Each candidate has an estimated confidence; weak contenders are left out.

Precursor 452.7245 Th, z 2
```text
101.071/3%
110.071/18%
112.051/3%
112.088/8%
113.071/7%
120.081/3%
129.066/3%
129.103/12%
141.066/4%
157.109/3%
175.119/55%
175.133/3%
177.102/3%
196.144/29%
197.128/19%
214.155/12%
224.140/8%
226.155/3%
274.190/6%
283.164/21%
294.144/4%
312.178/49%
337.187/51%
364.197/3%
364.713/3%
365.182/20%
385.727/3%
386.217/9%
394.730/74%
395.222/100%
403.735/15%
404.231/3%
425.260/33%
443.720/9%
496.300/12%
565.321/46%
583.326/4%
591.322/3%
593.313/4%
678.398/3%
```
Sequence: QLS[Phospho]ALHR
Match probability: 99%
PTMs: phosphorylation on S3; Mass error: +1.9 ppm; Share of listed intensity explained: 44%; Bonds covered: 4 of 6; From protein: Large ribosomal subunit protein eL15 (RPL15, P61313); Species: Homo sapiens; Neutral mass: 903.434 Da; Order taken from the database: Q1-S3
Annotated peaks: 101.071 [a1], 110.071 [imm H], 112.088 [imm R-NH3], 157.109 [y1-H2O], 175.119 [y1], 214.155 [a2], 224.140 [b2-H2O], 283.164 [y5-H3PO4++], 312.178 [y2], 403.735 [precursor-H3PO4++], 425.260 [y3], 443.720 [precursor-H2O++], 496.300 [y4], 565.321 [y5-H3PO4], 678.398 [y6-H3PO4]

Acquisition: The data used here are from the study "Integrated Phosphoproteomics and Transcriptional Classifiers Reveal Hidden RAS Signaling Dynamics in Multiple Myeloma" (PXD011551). Sample from Homo sapiens. Protein digestion was performed with trypsin. These are HCD spectra acquired on Q Exactive Plus.